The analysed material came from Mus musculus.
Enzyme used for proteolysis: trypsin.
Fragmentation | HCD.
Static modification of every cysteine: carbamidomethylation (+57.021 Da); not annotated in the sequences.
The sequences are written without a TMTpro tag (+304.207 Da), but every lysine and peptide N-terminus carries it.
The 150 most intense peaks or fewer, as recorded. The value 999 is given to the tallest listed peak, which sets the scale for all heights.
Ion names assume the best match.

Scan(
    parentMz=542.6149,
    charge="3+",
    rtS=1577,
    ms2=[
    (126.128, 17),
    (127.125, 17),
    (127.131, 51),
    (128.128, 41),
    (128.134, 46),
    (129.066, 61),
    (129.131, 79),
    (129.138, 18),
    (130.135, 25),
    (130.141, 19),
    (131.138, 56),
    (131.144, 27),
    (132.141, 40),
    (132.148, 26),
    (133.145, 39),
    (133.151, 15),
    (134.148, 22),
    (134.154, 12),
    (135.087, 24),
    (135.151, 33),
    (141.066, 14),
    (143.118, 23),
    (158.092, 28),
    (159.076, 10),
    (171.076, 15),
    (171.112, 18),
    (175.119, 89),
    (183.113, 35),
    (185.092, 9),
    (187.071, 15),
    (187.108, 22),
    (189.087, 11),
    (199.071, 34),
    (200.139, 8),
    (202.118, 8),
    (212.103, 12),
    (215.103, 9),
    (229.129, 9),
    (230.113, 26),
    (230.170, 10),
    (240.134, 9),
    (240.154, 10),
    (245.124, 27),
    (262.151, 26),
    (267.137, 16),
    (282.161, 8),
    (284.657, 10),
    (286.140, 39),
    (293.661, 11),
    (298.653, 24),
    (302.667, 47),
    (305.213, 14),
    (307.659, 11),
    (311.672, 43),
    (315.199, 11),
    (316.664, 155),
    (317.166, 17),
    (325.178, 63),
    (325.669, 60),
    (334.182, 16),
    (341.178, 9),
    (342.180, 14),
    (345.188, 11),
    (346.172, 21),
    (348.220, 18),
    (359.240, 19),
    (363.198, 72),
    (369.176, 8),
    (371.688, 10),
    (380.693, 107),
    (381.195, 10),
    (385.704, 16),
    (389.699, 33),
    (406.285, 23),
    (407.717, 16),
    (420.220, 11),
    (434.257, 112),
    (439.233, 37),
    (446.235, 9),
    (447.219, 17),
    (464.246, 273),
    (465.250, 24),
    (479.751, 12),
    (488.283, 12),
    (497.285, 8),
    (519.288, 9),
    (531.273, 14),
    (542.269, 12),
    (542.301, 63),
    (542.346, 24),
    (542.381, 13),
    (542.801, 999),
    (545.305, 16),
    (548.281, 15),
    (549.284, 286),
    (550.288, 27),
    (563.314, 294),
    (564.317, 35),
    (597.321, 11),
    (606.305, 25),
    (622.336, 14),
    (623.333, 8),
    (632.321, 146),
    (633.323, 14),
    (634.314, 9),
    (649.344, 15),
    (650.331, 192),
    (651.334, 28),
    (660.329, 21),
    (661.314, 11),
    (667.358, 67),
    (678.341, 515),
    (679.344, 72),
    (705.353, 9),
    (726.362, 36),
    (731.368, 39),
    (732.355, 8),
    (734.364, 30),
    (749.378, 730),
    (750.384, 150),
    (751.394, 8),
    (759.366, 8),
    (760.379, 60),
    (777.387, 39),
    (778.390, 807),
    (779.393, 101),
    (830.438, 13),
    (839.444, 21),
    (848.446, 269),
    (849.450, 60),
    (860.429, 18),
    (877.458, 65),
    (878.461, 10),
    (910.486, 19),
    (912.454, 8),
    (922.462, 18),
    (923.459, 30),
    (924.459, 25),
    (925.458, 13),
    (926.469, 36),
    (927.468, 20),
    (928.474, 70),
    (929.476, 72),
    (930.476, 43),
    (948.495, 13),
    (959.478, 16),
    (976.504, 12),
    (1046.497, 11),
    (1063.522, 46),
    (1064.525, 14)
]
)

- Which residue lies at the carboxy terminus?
  R = arginine.

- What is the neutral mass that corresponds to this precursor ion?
  Computed: 1624.823 Da. Method: (m/z − 1.00728) × 3.

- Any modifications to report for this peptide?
  Nope.

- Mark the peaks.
  126.128 is tag reporter, 127.125 is tag reporter, 127.131 is tag reporter, 128.128 is tag reporter, 128.134 is tag reporter, 129.131 is tag reporter, 129.138 is tag reporter, 130.135 is tag reporter, 130.141 is tag reporter, 131.138 is tag reporter, 131.144 is tag reporter, 132.141 is tag reporter, 132.148 is tag reporter, 133.145 is tag reporter, 133.151 is tag reporter, 134.148 is tag reporter, 134.154 is tag reporter, 135.151 is tag reporter, 143.118 is int(VA-CO), 158.092 is y1-NH3+, 159.076 is int(AD-CO), 171.076 is int(TS-H2O), 171.112 is int(VA), 175.119 is y1+, 187.071 is int(AD), 187.108 is int(DV-CO), 189.087 is int(TS), 202.118 is int(TQ-CO), 212.103 is int(TQ-H2O), 215.103 is int(DV), 230.113 is int(TQ), 245.124 is y2-NH3+, 262.151 is y2+, 282.161 is y5++, 286.140 is int(VAD), 305.213 is cleaved tag, 345.188 is y3-H2O+, 346.172 is y3-NH3+, 363.198 is y3+, 434.257 is b1+, 446.235 is y4-H2O+, 447.219 is y4-NH3+, 464.246 is y4+, 465.250 is y4+ isotope, 479.751 is y9-H2O++, 531.273 is b2-H2O+, 545.305 is y5-H2O+, 549.284 is b2+, 550.288 is b2+ isotope, 563.314 is y5+, 564.317 is y5+ isotope, 622.336 is a3+, 632.321 is b3-H2O+, 633.323 is b3-H2O+ isotope, 650.331 is b3+, 651.334 is b3+ isotope, 660.329 is y6-H2O+, 661.314 is y6-NH3+, 678.341 is y6+, 679.344 is y6+ isotope, 731.368 is y7-H2O+, 732.355 is y7-NH3+, 749.378 is y7+, 750.384 is y7+ isotope, 751.394 is y7+ 2nd isotope, 760.379 is b4-H2O+, 778.390 is b4+, 779.393 is b4+ isotope, 830.438 is y8-H2O+, 848.446 is y8+, 849.450 is y8+ isotope, 860.429 is b5-NH3+, 877.458 is b5+, 878.461 is b5+ isotope, 948.495 is b6+, 959.478 is y9-NH3+, 976.504 is y9+, 1046.497 is b7-NH3+, 1063.522 is b7+, 1064.525 is b7+ isotope

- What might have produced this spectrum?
  EDTQVADVTTSR (near certain, 99%)

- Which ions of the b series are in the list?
  b1, b2, b3, b4, b5, b6 and b7.